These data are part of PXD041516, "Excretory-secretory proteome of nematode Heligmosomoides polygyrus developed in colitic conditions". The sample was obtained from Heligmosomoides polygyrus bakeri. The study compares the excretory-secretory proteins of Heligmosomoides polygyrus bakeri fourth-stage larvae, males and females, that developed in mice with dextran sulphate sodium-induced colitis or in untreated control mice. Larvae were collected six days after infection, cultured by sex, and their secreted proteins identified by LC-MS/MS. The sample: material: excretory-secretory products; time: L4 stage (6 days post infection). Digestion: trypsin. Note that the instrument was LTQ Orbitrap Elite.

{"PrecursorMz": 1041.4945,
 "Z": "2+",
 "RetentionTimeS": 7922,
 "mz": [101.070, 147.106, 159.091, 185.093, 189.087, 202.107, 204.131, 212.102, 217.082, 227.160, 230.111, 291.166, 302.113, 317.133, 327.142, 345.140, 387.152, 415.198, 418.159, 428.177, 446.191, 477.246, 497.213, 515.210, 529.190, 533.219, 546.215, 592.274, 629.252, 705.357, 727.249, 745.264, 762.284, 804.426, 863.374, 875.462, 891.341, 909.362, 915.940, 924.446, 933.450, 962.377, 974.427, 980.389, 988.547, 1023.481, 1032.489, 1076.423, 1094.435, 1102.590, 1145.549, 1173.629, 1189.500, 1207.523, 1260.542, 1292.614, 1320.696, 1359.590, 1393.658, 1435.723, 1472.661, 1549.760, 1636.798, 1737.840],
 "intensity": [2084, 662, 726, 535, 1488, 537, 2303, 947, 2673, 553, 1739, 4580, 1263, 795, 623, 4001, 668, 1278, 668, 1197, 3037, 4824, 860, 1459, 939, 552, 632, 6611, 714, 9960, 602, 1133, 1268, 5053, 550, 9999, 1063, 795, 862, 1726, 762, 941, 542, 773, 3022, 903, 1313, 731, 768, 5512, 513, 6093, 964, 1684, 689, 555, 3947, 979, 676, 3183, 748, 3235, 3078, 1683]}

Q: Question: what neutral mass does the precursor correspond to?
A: First m/z − 1.00728, then × 2: 2080.974 Da.

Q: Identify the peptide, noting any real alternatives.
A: {"SEQTSNDFANIAVLDWSGK": "99%"}

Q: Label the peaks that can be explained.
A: [(101.07, "imm Q"), (159.09, "imm W"), (189.09, "a2"), (217.08, "b2"), (291.17, "y3"), (302.11, "DW internal"), (345.14, "b3"), (415.20, "LDW internal"), (418.16, "TSND internal"), (428.18, "b4-H2O"), (446.19, "b4"), (477.25, "y4"), (515.21, "b5-H2O"), (533.22, "b5"), (592.27, "y5"), (629.25, "b6-H2O"), (705.36, "y6"), (745.26, "b7-NH3"), (762.28, "b7"), (804.43, "y7"), (875.46, "y8"), (891.34, "b8-H2O"), (909.36, "b8"), (924.45, "y17-H2O++"), (933.45, "y17++"), (962.38, "b9-H2O"), (980.39, "b9"), (988.55, "y9"), (1032.49, "p-H2O++"), (1076.42, "b10-H2O"), (1094.44, "b10"), (1102.59, "y10"), (1173.63, "y11"), (1207.52, "b11"), (1260.54, "b12-H2O"), (1320.70, "y12"), (1435.72, "y13"), (1549.76, "y14"), (1636.80, "y15"), (1737.84, "y16")]

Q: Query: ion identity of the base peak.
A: m/z: 875.462 | Ion: y8 | Description: the last 8 residues (AVLDWSGK), charge 1+

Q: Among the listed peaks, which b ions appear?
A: b2, b3, b4, b5, b7, b8, b9, b10 and b11.